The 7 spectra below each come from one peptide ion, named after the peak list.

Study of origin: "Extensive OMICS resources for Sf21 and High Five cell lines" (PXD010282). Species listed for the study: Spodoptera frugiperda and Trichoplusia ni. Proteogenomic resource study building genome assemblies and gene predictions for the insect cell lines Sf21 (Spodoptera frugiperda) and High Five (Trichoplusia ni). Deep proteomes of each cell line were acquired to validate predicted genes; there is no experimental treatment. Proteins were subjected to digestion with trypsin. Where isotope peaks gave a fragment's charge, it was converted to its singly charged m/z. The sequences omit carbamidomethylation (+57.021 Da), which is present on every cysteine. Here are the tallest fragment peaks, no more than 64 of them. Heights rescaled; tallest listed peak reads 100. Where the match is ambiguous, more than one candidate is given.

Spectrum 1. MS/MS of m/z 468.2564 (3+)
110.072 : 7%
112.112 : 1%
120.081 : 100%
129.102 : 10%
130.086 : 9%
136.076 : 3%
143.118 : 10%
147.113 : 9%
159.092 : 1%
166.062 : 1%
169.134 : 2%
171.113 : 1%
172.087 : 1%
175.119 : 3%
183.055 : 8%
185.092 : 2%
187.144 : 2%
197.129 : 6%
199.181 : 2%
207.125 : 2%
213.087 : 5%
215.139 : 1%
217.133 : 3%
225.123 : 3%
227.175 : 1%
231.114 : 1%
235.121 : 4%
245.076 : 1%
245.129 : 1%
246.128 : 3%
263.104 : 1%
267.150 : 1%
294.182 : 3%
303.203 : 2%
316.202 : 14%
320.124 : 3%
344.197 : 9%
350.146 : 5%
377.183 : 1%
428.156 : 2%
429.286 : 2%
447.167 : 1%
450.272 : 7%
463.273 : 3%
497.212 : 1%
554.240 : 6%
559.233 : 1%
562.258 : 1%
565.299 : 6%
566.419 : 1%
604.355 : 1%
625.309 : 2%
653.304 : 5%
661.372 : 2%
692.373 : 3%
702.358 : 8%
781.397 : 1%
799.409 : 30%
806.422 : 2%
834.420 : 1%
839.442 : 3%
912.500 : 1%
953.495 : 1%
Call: FFT(-18.01)LIPHDFGVK
Est. probability: 85%
Alternatives: anything else, 15%
Fragment assignments: {"147.113": "y1+", "303.203": "y3+", "450.272": "y4+", "565.299": "y5+", "702.358": "y6+", "799.409": "y7+", "912.500": "y8+", "604.355": "b5+", "953.495": "b8+", "129.102": "y1-H2O+", "130.086": "y1-NH3+", "781.397": "y7-H2O+", "267.150": "a2+", "169.134": "internal T(-18.01)L-CO", "197.129": "internal T(-18.01)L", "199.181": "internal LI-CO", "207.125": "internal PH-CO", "227.175": "internal LI", "231.114": "internal FT(-18.01)", "235.121": "internal PH", "263.104": "internal DF", "320.124": "internal DFG", "344.197": "internal FT(-18.01)L", "350.146": "internal PHD", "497.212": "internal PHDF", "554.240": "internal PHDFG", "653.304": "internal PHDFGV", "110.072": "Imm-H", "120.081": "Imm-F"}

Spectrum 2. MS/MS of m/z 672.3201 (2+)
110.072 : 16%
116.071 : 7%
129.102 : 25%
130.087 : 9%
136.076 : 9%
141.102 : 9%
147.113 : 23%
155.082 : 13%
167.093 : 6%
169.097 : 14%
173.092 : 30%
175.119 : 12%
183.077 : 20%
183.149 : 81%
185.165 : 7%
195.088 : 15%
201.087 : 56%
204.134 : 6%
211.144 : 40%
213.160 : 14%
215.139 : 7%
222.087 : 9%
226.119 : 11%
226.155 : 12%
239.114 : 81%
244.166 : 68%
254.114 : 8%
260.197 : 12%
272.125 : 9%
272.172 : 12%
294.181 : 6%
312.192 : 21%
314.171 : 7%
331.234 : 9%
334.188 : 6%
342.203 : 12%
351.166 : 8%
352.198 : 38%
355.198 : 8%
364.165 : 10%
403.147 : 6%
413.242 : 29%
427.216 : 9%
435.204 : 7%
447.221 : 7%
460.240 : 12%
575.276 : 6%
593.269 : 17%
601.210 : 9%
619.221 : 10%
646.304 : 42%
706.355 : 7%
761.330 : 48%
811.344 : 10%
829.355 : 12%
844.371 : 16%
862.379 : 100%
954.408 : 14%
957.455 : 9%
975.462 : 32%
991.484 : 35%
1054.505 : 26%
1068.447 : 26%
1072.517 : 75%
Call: EAAPLTN(+0.98)GESEPK
Est. probability: 99%
Fragment assignments: {"147.113": "y1+", "244.166": "y2+", "460.240": "y4+", "646.304": "y6+", "761.330": "y7+", "862.379": "y8+", "975.462": "y9+", "1072.517": "y10+", "201.087": "b2+", "272.125": "b3+", "129.102": "y1-H2O+", "130.087": "y1-NH3+", "226.155": "y2-H2O+", "355.198": "y3-H2O+", "844.371": "y8-H2O+", "957.455": "y9-H2O+", "1054.505": "y10-H2O+", "183.077": "b2-H2O+", "254.114": "b3-H2O+", "351.166": "b4-H2O+", "954.408": "b10-NH3+", "173.092": "a2+", "141.102": "internal AP-CO", "169.097": "internal AP", "183.149": "internal PL-CO", "211.144": "internal PL", "215.139": "internal LT", "294.181": "internal PLT-H2O", "312.192": "internal PLT", "403.147": "internal TN(+0.98)GE", "427.216": "internal PLTN(+0.98)"}

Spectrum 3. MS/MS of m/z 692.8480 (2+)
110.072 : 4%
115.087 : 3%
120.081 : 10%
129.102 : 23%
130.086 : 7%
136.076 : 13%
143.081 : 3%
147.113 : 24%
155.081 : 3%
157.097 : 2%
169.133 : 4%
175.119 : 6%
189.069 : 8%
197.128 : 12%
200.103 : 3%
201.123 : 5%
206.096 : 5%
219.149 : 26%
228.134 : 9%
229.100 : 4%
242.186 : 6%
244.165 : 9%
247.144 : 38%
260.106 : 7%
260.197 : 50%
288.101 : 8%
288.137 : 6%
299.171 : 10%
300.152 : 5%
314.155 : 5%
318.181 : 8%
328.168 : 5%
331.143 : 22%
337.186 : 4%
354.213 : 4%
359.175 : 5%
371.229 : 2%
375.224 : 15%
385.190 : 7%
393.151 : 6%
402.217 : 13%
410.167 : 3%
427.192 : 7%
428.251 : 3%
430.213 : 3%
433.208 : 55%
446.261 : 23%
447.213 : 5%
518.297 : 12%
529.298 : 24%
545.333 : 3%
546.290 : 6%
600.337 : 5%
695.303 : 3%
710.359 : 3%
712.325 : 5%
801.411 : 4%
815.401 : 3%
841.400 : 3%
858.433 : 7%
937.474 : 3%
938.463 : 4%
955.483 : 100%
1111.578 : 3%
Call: AAMGVPGSNAPTSPK
Est. probability: 99%
Fragment assignments: {"147.113": "y1+", "244.165": "y2+", "529.298": "y5+", "600.337": "y6+", "801.411": "y8+", "858.433": "y9+", "955.483": "y10+", "1111.578": "y12+", "143.081": "b2+", "331.143": "b4+", "430.213": "b5+", "129.102": "y1-H2O+", "130.086": "y1-NH3+", "841.400": "y9-NH3+", "937.474": "y10-H2O+", "938.463": "y10-NH3+", "115.087": "a2+", "402.217": "a5+", "260.106": "internal AMG", "288.137": "internal MGV", "359.175": "internal AMGV", "385.190": "internal MGVP", "427.192": "internal PGSNA"}

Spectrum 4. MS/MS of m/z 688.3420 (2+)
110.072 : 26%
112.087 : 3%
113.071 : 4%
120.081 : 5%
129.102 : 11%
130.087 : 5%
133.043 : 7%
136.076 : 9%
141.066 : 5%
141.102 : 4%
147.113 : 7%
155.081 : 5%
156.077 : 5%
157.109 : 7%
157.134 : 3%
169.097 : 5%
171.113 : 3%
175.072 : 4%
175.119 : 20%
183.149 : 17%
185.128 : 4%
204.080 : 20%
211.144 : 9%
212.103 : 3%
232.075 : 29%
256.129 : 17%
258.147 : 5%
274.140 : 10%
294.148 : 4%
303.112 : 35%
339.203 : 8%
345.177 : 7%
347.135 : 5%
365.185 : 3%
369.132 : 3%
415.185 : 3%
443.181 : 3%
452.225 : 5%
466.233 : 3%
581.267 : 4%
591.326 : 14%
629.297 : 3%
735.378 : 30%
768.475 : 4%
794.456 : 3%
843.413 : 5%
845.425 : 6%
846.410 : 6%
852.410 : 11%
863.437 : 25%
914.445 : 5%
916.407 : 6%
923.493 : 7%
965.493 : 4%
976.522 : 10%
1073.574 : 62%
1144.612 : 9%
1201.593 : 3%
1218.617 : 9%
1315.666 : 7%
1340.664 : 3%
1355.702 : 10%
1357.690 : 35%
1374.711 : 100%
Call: SSVALGTEYTAM(+15.99)K with an M+2 precursor
Est. probability: 90%
Fragment assignments: {"147.113": "y1+", "294.148": "y2+", "365.185": "y3+", "466.233": "y4+", "629.297": "y5+", "916.407": "y8+", "175.072": "b2+", "274.140": "b3+", "345.177": "b4+", "129.102": "y1-H2O+", "130.087": "y1-NH3+", "852.410": "y8-CH4SO+", "965.493": "y9-CH4SO+", "256.129": "b3-H2O+", "136.076": "Imm-Y"}

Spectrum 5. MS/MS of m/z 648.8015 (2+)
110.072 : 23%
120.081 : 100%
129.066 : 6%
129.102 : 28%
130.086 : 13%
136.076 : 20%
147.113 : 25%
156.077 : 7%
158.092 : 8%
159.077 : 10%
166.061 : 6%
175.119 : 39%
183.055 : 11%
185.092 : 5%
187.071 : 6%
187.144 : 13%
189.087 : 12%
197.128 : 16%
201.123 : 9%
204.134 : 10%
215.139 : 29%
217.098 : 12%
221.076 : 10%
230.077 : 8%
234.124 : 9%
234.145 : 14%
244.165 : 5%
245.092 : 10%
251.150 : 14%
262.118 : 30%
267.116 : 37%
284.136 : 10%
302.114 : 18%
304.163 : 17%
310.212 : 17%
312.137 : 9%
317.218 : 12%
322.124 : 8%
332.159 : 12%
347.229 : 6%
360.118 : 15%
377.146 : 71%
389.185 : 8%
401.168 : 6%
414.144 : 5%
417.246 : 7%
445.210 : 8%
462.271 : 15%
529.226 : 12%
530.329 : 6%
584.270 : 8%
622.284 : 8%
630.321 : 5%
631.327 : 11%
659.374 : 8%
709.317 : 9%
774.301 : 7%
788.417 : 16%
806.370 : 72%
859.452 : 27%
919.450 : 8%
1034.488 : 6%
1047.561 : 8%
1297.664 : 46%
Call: FNDLPSSEQMK with an M+1 precursor
Est. probability: 99%
Fragment assignments: {"147.113": "y1+", "622.284": "y5+", "709.317": "y6+", "806.370": "y7+", "919.450": "y8+", "1034.488": "y9+", "262.118": "b2+", "377.146": "b3+", "129.102": "y1-H2O+", "130.086": "y1-NH3+", "389.185": "y3-NH3+", "245.092": "b2-NH3+", "360.118": "b3-NH3+", "234.124": "a2+", "401.168": "internal PSSE", "529.226": "internal PSSEQ", "120.081": "Imm-F"}

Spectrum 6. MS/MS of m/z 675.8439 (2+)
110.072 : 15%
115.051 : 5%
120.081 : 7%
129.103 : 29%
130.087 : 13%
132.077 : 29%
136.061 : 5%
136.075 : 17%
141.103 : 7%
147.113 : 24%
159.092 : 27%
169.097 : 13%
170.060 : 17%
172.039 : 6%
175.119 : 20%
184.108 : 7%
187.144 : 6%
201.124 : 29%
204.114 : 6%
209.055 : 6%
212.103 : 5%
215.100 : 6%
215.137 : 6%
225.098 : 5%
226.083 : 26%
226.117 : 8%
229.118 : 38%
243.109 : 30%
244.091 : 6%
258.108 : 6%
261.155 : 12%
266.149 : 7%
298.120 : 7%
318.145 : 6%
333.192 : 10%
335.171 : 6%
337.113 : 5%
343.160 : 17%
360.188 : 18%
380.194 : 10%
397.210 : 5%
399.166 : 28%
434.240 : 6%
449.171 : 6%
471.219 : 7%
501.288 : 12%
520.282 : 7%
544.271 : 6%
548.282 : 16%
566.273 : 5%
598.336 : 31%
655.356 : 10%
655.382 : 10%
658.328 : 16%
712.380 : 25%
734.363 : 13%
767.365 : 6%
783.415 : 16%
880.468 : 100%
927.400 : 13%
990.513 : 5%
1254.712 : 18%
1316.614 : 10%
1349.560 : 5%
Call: VENQPAGGPPAWK
Est. probability: 99%
Fragment assignments: {"147.113": "y1+", "333.192": "y2+", "598.336": "y5+", "655.356": "y6+", "712.380": "y7+", "783.415": "y8+", "880.468": "y9+", "229.118": "b2+", "343.160": "b3+", "471.219": "b4+", "129.103": "y1-H2O+", "130.087": "y1-NH3+", "201.124": "a2+", "115.051": "internal GG", "141.103": "internal PA-CO", "169.097": "internal PA", "212.103": "internal GGP", "226.083": "internal EN-H2O", "226.117": "internal QP", "243.109": "internal NQ", "244.091": "internal EN", "266.149": "internal PPA", "380.194": "internal PAGGP", "159.092": "Imm-W"}

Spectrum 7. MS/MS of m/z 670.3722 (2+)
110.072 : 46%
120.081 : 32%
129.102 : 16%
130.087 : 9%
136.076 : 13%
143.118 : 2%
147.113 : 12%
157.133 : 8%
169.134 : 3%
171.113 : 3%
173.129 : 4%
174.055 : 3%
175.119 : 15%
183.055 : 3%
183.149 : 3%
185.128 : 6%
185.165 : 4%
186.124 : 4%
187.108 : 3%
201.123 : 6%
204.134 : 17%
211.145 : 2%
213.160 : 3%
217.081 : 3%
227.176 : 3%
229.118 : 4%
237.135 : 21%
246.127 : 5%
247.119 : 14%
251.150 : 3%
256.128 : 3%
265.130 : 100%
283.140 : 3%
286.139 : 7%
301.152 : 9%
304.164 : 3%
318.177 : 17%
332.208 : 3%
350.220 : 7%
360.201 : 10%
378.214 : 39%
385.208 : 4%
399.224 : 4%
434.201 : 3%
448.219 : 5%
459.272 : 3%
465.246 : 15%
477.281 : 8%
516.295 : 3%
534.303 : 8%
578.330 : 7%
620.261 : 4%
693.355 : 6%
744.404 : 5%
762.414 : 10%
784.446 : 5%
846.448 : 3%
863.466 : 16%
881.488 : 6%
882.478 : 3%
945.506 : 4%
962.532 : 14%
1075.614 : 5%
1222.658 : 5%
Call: (+27.99)-VHLVGIDIFNGK
Est. probability: 85%
Alternatives: anything else, 15%
Fragment assignments: {"147.113": "y1+", "204.134": "y2+", "318.177": "y3+", "465.246": "y4+", "578.330": "y5+", "693.355": "y6+", "863.466": "y8+", "962.532": "y9+", "1075.614": "y10+", "265.130": "b2+", "378.214": "b3+", "477.281": "b4+", "534.303": "b5+", "762.414": "b7+", "129.102": "y1-H2O+", "130.087": "y1-NH3+", "186.124": "y2-H2O+", "187.108": "y2-NH3+", "301.152": "y3-NH3+", "448.219": "y4-NH3+", "945.506": "y9-NH3+", "247.119": "b2-H2O+", "360.201": "b3-H2O+", "459.272": "b4-H2O+", "516.295": "b5-H2O+", "744.404": "b7-H2O+", "237.135": "a2+", "350.220": "a3+", "143.118": "internal GI-CO", "171.113": "internal GI", "185.165": "internal LV-CO", "201.123": "internal ID-CO", "213.160": "internal LV", "229.118": "internal ID", "251.150": "internal HL", "286.139": "internal GID", "385.208": "internal VGID", "399.224": "internal GIDI", "110.072": "Imm-H", "120.081": "Imm-F"}